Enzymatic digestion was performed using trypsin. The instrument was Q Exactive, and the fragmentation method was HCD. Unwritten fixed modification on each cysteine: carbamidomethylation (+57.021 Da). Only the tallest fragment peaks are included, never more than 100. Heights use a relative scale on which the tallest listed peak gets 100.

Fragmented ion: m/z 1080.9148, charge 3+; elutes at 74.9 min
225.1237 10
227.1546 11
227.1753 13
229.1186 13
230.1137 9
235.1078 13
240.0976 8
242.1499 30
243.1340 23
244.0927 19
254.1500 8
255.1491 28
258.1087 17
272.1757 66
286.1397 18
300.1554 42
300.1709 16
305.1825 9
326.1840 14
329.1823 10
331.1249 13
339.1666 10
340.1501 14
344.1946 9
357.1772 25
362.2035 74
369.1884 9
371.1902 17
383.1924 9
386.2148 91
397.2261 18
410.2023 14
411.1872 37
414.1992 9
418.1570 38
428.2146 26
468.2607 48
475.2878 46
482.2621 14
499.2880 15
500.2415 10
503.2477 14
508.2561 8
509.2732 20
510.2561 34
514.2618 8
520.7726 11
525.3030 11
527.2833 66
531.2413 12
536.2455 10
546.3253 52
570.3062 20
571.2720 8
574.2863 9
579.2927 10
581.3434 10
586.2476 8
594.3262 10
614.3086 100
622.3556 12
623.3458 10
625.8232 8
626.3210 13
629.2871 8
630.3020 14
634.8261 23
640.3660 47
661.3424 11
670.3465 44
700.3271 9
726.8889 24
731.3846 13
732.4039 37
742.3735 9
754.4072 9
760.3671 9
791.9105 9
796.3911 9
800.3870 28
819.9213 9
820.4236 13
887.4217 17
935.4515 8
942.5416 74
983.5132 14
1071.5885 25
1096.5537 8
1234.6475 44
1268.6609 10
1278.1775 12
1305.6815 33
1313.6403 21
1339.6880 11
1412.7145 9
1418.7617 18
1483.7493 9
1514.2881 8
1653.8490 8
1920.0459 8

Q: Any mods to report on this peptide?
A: No, none to report.

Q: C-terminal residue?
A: That is lysine (K).

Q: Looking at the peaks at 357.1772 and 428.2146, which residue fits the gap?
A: Subtraction gives 71.0374, which matches the residue mass of alanine (A) (71.0371).

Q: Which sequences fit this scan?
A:
1. QLDAVINTQGVEALEGAIIAYEPIWAIGTGK | 99%

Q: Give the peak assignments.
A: b2-NH3 (225.1237), internal-II (227.1753), internal-LD (229.1186), internal-TQ (230.1137), internal-AY (235.1078), internal-EGA-H2O (240.0976), b2 (242.1499), internal-LE (243.1340), internal-EGA (258.1087), internal-IW-CO (272.1757), internal-DAV (286.1397), internal-LDA (300.1554), internal-IW (300.1709), y3 (305.1825), a3 (329.1823), b3-H2O (339.1666), b3-NH3 (340.1501), y4-H2O (344.1946), b3 (357.1772), y4 (362.2035), internal-ALEG (371.1902), internal-PIW (397.2261), b4-H2O (410.2023), b4-NH3 (411.1872), internal-QGVE (414.1992), b4 (428.2146), internal-PIWA (468.2607), y5 (475.2878), a5 (499.2880), internal-YEPI (503.2477), b5-H2O (509.2732), b5-NH3 (510.2561), b5 (527.2833), y6 (546.3253), internal-PIWAI (581.3434), b6-H2O (622.3556), b6-NH3 (623.3458), b6 (640.3660), y7 (732.4039), b7 (754.4072), y9 (942.5416), b9 (983.5132), y10 (1071.5885), y11 (1234.6475), y12 (1305.6815), b13 (1339.6880), y13 (1418.7617)

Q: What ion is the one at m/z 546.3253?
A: m/z 546.3253 is labelled y6, which refers to the last 6 residues (AIGTGK), charge 1+.

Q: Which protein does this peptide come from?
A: Triosephosphate isomerase (tpiA, A0ABD4QYZ7), residues 148 to 178.

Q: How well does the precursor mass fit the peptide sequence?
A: The calculated m/z equals 1080.9099; accordingly, the error equals +4.6 ppm.

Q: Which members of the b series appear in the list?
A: b2, b3, b4, b5, b6, b7, b9 and b13.